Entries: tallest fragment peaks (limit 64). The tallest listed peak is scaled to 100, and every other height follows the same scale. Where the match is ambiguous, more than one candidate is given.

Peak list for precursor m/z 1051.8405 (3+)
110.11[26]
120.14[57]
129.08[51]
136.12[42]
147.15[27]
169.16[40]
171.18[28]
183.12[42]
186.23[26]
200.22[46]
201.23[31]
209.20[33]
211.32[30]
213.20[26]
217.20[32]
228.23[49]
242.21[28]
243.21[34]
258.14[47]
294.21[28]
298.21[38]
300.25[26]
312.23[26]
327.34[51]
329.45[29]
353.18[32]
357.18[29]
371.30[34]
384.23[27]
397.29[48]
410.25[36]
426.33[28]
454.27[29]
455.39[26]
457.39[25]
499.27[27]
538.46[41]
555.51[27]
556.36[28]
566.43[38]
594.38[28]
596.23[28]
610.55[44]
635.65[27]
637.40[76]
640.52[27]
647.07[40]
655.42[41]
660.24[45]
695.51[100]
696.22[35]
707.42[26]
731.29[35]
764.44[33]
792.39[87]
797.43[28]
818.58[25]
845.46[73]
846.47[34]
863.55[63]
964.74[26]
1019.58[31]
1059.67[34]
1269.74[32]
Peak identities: 147.15 y1; 596.23 y6; 792.39 y8; 1019.58 y10; 647.07 y12^2; 797.43 y15^2; 707.42 y21^3; 660.24 b12^2; 731.29 b14^2; 129.08 y1-H2O; 186.23 y2-H2O; 695.51 y7 or y13^2; 110.11 Imm-H; 120.14 Imm-F
Top candidate: [Acetyl]-FADSEASFHDAVAAVGFPC[Carbamidomethyl]IVKPVMSSSGK (25%) / something unlisted (75%)
Neutral mass: 3152.500 Da

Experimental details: Biological source: Salmonella phage SPN3US. Proteolysis: trypsin. Note that the instrument was Orbitrap Fusion Lumos. Fragment m/z values are accurate only to about 0.5.